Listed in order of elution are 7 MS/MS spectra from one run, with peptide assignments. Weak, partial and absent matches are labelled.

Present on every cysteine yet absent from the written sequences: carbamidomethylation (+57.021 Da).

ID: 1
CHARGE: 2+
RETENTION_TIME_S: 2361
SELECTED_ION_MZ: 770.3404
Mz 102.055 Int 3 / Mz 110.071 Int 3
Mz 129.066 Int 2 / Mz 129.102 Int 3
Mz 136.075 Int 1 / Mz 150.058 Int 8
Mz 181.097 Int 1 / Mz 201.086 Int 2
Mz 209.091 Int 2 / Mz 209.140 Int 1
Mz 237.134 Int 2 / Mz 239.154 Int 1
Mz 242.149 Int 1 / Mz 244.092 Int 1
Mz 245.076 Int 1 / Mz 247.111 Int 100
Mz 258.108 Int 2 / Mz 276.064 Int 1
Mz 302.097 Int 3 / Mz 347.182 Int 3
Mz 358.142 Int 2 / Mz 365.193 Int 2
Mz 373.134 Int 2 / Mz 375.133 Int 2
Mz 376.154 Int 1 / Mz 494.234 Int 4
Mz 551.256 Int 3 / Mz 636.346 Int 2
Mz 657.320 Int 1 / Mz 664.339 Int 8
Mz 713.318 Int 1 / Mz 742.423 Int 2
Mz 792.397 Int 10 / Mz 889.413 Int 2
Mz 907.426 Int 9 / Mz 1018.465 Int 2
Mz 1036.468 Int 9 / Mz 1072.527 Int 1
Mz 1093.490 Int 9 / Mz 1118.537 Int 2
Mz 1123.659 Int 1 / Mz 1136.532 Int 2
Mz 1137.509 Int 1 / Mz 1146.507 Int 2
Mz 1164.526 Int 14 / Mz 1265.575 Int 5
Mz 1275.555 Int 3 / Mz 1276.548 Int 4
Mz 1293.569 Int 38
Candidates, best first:
- HVQEGLQDEGAEPM (very high, 99%)
Observed mass: 1538.666 Da
Fragment ions: {"102.055": "Imm-E", "110.071": "Imm-H", "129.066": "internal GA", "150.058": "y1+", "201.086": "internal AE", "209.140": "a2+", "237.134": "b2+", "242.149": "internal LQ", "244.092": "internal QD", "245.076": "internal DE", "247.111": "y2+", "258.108": "internal QE", "302.097": "internal DEG", "347.182": "b3-H2O+", "358.142": "y3-H2O+", "365.193": "b3+", "373.134": "internal QDE", "376.154": "y3+", "494.234": "b4+", "551.256": "b5+", "636.346": "a6+", "664.339": "b6+", "792.397": "b7+", "889.413": "b8-H2O+", "907.426": "b8+", "1018.465": "b9-H2O+", "1036.468": "b9+", "1093.490": "b10+", "1136.532": "a11+", "1146.507": "b11-H2O+", "1164.526": "b11+", "1265.575": "a12+", "1275.555": "b12-H2O+", "1276.548": "b12-NH3+", "1293.569": "b12+"}

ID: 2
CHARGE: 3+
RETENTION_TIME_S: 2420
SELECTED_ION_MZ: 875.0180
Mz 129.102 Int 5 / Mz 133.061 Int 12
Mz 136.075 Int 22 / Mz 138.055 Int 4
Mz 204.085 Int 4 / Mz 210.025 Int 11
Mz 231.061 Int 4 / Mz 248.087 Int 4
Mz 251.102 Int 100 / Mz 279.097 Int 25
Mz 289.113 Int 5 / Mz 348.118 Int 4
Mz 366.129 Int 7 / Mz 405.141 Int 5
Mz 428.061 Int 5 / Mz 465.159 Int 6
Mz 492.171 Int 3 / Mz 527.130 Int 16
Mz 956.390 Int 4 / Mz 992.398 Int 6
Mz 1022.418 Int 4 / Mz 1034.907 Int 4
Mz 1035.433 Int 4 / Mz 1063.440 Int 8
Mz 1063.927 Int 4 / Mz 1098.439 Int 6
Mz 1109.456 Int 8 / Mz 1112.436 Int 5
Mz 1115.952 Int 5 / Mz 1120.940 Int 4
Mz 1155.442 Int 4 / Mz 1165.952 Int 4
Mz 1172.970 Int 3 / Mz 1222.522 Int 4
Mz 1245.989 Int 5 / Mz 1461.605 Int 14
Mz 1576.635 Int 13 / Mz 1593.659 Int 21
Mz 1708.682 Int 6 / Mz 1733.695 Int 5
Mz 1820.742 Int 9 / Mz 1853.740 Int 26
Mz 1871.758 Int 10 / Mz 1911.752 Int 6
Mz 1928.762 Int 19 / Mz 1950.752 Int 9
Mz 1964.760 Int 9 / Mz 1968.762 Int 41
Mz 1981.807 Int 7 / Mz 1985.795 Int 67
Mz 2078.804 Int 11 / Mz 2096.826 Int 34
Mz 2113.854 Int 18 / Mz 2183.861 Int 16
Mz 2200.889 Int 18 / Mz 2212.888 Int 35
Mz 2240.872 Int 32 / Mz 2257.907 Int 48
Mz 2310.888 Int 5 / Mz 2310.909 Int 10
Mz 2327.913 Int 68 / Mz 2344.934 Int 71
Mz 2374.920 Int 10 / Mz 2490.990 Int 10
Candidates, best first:
- DYSGSQGGYDRYSGGNYRDNYDN (very high, 99%)
Observed mass: 2622.032 Da
Fragment ions: {"133.061": "y1+", "136.075": "Imm-Y", "231.061": "y2-NH3+", "248.087": "y2+", "251.102": "a2+", "279.097": "b2+", "348.118": "b3-H2O+", "366.129": "b3+", "405.141": "b4-H2O+", "492.171": "b5-H2O+", "956.390": "y16-NH3++", "1098.439": "b20-NH3++", "1112.436": "y9-H2O+", "1120.940": "y20-NH3++", "1172.970": "y21++", "1245.989": "b22++", "1576.635": "y13-NH3+", "1593.659": "y13+", "1708.682": "y14+", "1853.740": "y15-H2O+", "1871.758": "y15+", "1911.752": "y16-NH3+", "1928.762": "y16+", "1968.762": "y17-NH3+", "1985.795": "y17+", "2096.826": "y18-NH3+", "2113.854": "y18+", "2183.861": "y19-NH3+", "2200.889": "y19+", "2212.888": "b20+", "2240.872": "y20-NH3+", "2257.907": "y20+", "2327.913": "y21-NH3+", "2344.934": "y21+", "2490.990": "b22+"}

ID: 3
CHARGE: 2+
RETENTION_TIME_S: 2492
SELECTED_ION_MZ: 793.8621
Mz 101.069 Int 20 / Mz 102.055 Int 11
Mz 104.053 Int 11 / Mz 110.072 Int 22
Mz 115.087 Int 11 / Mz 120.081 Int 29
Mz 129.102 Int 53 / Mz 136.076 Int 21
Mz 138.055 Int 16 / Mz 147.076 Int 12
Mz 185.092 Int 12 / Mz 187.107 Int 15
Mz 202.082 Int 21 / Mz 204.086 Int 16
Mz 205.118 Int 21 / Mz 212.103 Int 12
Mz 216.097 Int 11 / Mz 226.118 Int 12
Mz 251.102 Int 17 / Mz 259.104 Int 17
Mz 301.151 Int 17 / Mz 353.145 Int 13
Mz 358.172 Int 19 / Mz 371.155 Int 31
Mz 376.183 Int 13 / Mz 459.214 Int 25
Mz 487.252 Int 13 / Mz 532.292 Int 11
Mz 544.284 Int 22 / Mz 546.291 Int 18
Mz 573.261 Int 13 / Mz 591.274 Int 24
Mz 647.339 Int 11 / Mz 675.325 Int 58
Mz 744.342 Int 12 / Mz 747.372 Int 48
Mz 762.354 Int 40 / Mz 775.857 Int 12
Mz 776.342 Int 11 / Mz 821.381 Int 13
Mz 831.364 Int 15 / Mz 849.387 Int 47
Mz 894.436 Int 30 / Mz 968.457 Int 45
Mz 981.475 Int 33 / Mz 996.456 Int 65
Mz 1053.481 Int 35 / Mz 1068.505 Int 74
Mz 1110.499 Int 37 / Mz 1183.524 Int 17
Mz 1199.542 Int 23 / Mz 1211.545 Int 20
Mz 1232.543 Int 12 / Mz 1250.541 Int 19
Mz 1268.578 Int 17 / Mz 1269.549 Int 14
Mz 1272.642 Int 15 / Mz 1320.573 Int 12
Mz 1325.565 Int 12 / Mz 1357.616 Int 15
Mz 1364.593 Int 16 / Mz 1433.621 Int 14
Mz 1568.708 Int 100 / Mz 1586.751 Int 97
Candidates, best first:
- RQTSAMSSFGGTGGGSV (very high, 99%)
Observed mass: 1585.710 Da
Fragment ions: {"104.053": "Imm-M", "120.081": "Imm-F", "187.107": "y2-H2O+", "202.082": "internal GGS", "205.118": "y2+", "216.097": "internal GGT", "259.104": "internal GGGS", "301.151": "y4-H2O+", "358.172": "y5-H2O+", "376.183": "y5+", "544.284": "b5+", "573.261": "y8-H2O+", "591.274": "y8+", "675.325": "b6+", "744.342": "b7-H2O+", "762.354": "b7+", "849.387": "b8+", "968.457": "a9+", "996.456": "b9+", "1053.481": "b10+", "1110.499": "b11+", "1211.545": "b12+", "1268.578": "b13+", "1364.593": "b15-H2O+"}

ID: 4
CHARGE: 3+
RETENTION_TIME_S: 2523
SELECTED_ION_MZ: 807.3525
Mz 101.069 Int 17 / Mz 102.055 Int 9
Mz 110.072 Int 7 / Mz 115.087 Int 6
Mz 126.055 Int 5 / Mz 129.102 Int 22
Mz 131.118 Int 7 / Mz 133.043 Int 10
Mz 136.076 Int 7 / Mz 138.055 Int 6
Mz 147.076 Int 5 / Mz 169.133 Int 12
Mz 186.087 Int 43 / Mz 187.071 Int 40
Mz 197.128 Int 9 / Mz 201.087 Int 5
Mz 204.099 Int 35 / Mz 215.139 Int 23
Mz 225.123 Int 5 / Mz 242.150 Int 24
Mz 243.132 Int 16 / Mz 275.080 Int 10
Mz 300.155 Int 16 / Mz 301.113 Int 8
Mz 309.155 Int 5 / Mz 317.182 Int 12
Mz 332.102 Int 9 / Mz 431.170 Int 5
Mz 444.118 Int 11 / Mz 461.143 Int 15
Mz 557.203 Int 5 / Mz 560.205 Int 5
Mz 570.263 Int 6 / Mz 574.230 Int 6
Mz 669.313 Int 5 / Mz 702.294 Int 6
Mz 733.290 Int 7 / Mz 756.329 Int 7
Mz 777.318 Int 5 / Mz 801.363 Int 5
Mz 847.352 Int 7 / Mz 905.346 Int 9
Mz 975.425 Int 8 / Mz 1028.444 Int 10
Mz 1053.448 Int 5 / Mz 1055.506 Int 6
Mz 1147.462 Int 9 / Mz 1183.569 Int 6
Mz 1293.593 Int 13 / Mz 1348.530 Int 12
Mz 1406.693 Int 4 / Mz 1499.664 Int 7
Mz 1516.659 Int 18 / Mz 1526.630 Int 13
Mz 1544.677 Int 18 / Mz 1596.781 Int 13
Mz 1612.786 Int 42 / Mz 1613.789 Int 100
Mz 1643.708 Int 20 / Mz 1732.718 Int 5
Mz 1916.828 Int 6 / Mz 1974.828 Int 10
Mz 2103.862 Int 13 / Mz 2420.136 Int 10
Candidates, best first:
- LEGGKDSCQGDSGGPVVCNGELQG (high, 90%)
Observed mass: 2419.036 Da
Fragment ions: {"102.055": "Imm-E", "133.043": "Imm-C(cam)", "186.087": "y2-H2O+", "187.071": "y2-NH3+", "204.099": "y2+", "215.139": "a2+", "225.123": "b2-H2O+", "243.132": "b2+", "300.155": "b3+", "301.113": "internal QGD", "317.182": "y3+", "332.102": "internal CNG", "431.170": "internal VCNG", "461.143": "internal CQGD", "574.230": "b11++", "669.313": "b7-H2O+", "777.318": "y7+", "801.363": "precursor-H2O+++", "847.352": "b8+", "975.425": "b9+", "1147.462": "b11+", "1348.530": "b14+", "1516.659": "a16+", "1526.630": "b16-H2O+", "1544.677": "b16+", "1643.708": "b17+", "1974.828": "b20+", "2103.862": "b21+"}

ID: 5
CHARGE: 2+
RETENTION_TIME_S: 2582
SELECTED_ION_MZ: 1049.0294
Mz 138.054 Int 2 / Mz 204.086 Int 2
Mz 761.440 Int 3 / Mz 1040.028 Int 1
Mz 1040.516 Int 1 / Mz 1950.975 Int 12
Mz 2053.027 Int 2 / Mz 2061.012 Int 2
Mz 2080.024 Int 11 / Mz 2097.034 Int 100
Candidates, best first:
- AITNTNYGICLDSRRSKQ (low, 60%)
- something else (low, 40%)
Observed mass: 2096.044 Da
Fragment ions: {"761.440": "y6+", "1040.028": "precursor-H2O++", "1040.516": "precursor-NH3++", "1950.975": "b17+"}

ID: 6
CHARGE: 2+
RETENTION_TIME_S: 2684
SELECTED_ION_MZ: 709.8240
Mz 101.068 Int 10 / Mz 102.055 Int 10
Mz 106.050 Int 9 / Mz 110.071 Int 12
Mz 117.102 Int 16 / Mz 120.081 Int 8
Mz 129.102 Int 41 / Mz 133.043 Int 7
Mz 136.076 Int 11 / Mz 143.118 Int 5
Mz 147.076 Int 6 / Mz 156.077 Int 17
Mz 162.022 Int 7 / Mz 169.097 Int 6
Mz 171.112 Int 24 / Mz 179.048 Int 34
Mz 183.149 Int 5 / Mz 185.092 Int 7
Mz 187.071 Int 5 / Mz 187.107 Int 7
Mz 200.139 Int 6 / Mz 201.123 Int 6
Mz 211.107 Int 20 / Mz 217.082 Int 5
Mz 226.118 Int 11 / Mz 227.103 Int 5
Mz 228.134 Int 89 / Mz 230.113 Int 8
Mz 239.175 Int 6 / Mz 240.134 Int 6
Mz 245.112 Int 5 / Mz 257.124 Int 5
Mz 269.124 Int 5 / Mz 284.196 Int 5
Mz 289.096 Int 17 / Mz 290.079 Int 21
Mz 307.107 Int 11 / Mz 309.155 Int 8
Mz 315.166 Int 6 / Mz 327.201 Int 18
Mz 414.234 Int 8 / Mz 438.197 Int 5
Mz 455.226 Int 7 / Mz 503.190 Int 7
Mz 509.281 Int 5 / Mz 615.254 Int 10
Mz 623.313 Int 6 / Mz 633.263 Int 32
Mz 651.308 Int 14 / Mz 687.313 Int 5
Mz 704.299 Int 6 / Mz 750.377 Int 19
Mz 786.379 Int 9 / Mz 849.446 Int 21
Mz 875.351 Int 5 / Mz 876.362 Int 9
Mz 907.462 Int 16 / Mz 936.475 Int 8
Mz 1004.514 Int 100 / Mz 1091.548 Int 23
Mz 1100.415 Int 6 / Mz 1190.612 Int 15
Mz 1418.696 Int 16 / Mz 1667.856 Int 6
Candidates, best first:
- VALPSSCAPAGTQC (high, 90%)
Observed mass: 1417.633 Da
Fragment ions: {"133.043": "Imm-C(cam)", "143.118": "a2+", "171.112": "b2+", "179.048": "y1+", "284.196": "b3+", "289.096": "y2-H2O+", "290.079": "y2-NH3+", "307.107": "y2+", "615.254": "y6-H2O+", "633.263": "y6+", "704.299": "y7+", "786.379": "b8+"}

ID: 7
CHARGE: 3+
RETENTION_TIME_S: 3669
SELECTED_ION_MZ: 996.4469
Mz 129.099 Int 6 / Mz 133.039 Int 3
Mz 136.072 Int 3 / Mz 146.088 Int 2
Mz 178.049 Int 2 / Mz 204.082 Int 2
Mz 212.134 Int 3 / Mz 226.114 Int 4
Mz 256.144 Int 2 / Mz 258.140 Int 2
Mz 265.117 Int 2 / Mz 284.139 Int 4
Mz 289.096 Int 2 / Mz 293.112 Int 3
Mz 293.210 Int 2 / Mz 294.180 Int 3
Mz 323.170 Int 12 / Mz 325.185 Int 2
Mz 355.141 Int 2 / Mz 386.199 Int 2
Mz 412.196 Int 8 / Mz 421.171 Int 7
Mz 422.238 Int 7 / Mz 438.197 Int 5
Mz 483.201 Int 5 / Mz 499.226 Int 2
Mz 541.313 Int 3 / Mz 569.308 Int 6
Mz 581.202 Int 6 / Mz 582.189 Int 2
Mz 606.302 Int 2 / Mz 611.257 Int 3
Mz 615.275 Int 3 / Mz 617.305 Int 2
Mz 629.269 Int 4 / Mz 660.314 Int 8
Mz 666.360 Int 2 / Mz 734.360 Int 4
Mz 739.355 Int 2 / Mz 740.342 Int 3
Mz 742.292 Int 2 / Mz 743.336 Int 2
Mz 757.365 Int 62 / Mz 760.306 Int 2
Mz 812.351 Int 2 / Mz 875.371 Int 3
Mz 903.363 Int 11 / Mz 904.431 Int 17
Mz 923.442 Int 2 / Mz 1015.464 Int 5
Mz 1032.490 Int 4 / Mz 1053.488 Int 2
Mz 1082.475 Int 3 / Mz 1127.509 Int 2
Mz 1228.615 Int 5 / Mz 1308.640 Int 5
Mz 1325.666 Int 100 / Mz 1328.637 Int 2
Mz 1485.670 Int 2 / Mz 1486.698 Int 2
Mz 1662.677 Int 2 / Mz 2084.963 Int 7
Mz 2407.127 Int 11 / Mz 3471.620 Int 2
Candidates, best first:
- YEQCPPQPWQSTCPPVQFPPCQQK (high, 90%)
Observed mass: 2986.319 Da
Fragment ions: {"256.144": "internal PW-CO", "258.140": "y2-NH3+", "265.117": "a2+", "284.139": "internal PW", "289.096": "internal QC", "293.112": "b2+", "294.180": "internal PPV", "323.170": "internal PPQ", "325.185": "internal PVQ", "355.141": "internal CPP", "386.199": "y3-NH3+", "412.196": "internal QPW", "421.171": "b3+", "422.238": "internal PPVQ", "483.201": "internal QCPP", "499.226": "internal PWQS", "569.308": "internal PPVQF", "581.202": "b4+", "606.302": "y10-NH3++", "611.257": "internal PPCQQ", "660.314": "y5+", "666.360": "internal PPVQFP", "734.360": "internal PPQPWQ", "740.342": "y6-NH3+", "757.365": "y6+", "760.306": "internal PWQSTC", "875.371": "a7+", "903.363": "b7+", "904.431": "y7+", "1015.464": "y8-NH3+", "1032.490": "y8+", "1228.615": "y10+", "1308.640": "y11-NH3+", "1325.666": "y11+", "1662.677": "b13+", "2084.963": "y17+", "2407.127": "y20+"}

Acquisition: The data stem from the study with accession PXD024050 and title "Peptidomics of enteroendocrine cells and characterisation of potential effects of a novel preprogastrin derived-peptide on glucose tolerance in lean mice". This sample is of Mus musculus origin. Undigested sample; no protease applied. MS instrument: Q Exactive.